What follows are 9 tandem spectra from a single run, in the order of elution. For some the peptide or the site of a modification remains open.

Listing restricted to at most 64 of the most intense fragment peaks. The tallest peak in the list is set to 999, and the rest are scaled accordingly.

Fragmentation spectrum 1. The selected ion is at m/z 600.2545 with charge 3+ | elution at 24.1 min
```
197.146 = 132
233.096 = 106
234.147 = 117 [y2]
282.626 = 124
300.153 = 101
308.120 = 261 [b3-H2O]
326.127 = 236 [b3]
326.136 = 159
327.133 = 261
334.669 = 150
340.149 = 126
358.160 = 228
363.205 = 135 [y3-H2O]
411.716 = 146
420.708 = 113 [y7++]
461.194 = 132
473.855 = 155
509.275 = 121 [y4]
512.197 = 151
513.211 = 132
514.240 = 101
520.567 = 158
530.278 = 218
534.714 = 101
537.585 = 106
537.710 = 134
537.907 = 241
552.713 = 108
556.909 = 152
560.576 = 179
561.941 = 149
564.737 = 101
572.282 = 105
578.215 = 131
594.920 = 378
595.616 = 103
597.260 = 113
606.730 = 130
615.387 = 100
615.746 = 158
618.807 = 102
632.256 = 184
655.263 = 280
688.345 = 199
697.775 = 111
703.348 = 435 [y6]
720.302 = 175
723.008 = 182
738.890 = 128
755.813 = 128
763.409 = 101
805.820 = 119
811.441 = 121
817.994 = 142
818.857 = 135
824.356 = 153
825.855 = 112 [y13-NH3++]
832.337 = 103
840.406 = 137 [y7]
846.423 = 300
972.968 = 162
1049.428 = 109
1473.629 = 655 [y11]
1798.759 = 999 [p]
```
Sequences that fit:
  MGHYYC[+57.0215]FHGHQFSK | moderate
Neutral mass: 1797.742 Da

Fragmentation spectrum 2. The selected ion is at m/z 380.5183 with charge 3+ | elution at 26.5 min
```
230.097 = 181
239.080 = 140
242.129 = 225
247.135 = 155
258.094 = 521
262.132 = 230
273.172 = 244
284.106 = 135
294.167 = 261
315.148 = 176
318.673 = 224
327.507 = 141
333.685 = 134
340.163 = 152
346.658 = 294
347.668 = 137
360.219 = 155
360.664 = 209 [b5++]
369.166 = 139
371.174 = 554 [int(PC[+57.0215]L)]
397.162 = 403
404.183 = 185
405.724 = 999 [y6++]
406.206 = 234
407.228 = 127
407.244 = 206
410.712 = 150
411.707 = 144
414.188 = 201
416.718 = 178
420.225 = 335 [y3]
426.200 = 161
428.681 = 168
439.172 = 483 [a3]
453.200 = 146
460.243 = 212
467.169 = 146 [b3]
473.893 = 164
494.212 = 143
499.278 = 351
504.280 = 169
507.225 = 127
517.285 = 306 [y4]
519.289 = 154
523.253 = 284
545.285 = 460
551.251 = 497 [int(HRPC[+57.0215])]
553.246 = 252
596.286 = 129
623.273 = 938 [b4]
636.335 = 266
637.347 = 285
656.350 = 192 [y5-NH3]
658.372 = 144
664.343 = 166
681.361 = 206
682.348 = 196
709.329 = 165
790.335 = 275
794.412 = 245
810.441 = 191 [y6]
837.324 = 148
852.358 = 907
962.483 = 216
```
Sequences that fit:
  [+27.9949]-DWHRPC[+57.0215]LK | moderate
Neutral mass: 1138.533 Da

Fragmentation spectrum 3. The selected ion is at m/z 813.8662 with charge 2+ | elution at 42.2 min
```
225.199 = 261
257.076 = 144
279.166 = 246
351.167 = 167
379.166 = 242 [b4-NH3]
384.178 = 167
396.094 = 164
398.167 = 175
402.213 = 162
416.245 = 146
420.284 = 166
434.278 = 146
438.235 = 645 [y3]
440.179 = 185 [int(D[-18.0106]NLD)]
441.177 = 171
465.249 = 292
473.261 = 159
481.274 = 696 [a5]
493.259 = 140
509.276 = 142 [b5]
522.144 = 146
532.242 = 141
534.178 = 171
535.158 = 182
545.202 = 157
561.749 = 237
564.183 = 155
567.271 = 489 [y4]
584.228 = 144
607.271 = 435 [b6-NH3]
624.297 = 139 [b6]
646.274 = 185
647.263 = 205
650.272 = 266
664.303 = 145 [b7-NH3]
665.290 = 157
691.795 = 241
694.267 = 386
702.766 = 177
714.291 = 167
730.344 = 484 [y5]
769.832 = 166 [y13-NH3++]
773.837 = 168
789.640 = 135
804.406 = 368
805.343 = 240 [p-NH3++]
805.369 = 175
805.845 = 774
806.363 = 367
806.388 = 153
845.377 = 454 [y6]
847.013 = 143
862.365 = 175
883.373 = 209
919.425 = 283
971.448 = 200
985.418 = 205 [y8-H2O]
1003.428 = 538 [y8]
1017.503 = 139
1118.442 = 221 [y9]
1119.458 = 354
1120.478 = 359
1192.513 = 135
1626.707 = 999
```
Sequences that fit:
  ALD[-18.0106]NLDGTDYEQYK | very weak
Neutral mass: 1625.718 Da

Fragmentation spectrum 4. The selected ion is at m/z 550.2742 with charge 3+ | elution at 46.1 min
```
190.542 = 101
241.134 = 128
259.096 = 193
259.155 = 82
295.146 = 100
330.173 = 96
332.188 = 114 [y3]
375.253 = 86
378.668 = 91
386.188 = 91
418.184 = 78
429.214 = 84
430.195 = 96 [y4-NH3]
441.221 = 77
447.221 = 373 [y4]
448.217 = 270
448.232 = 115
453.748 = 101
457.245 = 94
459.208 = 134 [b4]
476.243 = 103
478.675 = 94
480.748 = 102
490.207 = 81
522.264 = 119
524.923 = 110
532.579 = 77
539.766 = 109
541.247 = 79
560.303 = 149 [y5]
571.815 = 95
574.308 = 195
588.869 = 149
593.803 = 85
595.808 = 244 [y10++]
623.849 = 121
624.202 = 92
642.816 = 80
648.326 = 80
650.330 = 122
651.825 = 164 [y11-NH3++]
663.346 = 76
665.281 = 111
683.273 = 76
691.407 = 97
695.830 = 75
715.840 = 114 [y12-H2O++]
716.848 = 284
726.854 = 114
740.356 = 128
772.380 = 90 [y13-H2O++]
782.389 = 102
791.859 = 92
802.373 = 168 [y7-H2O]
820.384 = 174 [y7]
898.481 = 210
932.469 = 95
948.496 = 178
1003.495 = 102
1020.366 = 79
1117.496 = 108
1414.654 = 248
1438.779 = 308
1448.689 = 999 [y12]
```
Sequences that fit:
  SIEELEKEMLN[+0.9840]GQK | strong
Precursor error: -1.1 ppm; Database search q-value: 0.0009; Neutral mass: 1647.801 Da; Order not shown by the fragments: S1-I2, L5-K7, E8-M9, G12-K14

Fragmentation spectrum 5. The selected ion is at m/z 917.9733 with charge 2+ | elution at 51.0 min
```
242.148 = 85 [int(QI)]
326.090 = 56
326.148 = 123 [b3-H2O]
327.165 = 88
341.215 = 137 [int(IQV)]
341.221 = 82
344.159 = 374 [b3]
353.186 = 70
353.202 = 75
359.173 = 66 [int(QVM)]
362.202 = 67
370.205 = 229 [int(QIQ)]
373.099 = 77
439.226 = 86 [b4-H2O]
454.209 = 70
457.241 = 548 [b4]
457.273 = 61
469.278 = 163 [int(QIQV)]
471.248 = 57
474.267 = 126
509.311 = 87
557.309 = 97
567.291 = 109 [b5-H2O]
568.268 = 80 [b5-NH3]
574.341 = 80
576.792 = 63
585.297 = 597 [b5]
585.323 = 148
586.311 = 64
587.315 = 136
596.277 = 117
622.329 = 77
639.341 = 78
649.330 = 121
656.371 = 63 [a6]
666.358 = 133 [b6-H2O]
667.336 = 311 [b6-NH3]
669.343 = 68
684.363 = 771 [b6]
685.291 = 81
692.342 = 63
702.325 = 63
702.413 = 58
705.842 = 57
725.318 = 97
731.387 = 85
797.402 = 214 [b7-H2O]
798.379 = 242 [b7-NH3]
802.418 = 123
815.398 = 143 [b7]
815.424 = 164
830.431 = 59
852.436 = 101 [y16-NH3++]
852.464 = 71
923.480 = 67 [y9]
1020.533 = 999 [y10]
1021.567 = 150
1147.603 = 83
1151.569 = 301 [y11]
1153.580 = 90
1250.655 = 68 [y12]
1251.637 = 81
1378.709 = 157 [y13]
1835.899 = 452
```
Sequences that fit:
  NTQIQVMPGGGE[+14.0157]TTLFK | very weak
Neutral mass: 1833.932 Da

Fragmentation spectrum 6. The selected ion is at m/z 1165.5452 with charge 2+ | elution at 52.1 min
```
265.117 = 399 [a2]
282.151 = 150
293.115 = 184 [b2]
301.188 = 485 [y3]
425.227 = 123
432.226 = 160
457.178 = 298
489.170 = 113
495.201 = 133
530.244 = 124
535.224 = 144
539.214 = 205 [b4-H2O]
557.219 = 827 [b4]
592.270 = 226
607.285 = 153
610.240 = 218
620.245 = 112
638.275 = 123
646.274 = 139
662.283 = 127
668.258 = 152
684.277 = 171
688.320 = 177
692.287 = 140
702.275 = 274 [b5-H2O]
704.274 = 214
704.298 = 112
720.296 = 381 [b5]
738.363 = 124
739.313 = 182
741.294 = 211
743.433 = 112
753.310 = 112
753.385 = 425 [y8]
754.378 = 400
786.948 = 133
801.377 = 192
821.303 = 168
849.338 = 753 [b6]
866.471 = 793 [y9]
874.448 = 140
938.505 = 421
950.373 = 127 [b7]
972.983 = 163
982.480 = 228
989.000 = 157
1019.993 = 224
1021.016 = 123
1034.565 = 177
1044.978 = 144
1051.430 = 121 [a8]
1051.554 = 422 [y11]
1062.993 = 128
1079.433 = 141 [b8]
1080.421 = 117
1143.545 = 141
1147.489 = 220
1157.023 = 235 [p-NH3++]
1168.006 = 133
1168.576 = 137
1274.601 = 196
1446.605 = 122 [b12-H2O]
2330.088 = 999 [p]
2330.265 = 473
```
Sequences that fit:
  YEYTYETESLNALN[-17.0265]GAINGPK | very weak
  YEYTYETESLNALNGAIN[-17.0265]GPK | very weak
Neutral mass: 2329.076 Da

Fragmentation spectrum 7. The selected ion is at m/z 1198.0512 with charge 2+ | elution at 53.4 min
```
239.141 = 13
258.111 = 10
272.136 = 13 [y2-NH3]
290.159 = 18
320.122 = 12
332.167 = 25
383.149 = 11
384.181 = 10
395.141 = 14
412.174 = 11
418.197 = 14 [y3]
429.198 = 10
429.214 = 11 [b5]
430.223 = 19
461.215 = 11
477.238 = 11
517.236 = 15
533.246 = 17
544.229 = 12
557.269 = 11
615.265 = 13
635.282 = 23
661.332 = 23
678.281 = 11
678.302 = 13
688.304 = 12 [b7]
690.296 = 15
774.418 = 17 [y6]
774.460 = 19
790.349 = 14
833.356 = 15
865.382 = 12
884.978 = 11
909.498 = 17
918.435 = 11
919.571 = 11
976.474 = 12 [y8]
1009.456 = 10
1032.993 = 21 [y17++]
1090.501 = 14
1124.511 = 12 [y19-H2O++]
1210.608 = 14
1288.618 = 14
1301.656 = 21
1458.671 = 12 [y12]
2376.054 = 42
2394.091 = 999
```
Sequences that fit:
  AGSNVMQTFTFYASDDKLENR picked at isotope +1 | moderate
  AGSNVMQ[+0.9840]TFTFYASDDKLENR | very weak
  AGSN[+0.9840]VMQTFTFYASDDKLENR | very weak
Neutral mass: 2394.088 Da (M+1 peak)

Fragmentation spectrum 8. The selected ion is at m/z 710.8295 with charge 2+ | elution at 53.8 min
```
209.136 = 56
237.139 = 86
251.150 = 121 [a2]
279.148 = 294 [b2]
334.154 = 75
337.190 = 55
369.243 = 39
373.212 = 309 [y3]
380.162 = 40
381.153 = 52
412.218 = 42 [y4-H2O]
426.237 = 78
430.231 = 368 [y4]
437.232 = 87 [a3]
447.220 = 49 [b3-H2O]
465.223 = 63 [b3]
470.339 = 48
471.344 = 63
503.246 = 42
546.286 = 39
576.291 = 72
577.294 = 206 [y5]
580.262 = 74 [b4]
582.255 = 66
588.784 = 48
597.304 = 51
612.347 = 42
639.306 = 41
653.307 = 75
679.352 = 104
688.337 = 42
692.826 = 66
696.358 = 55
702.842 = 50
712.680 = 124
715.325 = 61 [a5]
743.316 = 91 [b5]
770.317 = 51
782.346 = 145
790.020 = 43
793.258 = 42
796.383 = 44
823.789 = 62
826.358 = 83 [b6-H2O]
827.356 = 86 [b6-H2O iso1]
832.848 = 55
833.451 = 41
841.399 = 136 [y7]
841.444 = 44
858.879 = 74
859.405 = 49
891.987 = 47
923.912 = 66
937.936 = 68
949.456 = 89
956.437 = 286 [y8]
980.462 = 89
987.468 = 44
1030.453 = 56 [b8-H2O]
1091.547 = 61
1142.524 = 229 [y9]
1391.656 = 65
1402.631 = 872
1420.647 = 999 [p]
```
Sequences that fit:
  [+27.9949]-HLWDYTFGPEK | moderate
Neutral mass: 1419.644 Da

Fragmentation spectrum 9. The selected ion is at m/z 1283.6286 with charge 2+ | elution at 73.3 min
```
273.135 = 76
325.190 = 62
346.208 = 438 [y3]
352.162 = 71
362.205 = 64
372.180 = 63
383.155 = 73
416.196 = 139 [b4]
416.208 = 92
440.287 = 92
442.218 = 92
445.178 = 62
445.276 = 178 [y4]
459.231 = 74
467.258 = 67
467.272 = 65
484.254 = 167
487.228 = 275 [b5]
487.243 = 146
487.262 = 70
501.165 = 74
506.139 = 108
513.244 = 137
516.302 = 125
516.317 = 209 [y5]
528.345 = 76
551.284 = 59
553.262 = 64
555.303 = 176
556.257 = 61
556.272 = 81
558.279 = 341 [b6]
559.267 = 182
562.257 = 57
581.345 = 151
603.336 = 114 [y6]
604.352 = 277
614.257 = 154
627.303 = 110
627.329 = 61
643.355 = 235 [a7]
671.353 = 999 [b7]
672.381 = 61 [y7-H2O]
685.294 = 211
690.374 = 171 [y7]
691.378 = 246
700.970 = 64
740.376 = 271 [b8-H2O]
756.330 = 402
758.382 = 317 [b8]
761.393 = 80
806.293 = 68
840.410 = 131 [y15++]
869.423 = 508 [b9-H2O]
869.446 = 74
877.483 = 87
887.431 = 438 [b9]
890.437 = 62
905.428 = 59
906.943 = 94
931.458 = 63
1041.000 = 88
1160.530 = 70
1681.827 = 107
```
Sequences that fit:
  AAC[+57.0215]LAALSEPETLTDFWSSAVQAK | strong
Precursor error: +0.2 ppm; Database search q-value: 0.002; Neutral mass: 2565.243 Da; Order not shown by the fragments: A1-L4, P10-W17, Q22-K24

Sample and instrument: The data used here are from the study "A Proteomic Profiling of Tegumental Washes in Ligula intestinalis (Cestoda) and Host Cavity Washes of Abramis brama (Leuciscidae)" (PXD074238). The sample: extract: PBS wash with protease inhibitors. Enzyme used for proteolysis: trypsin. Source instrument: timsTOF Pro.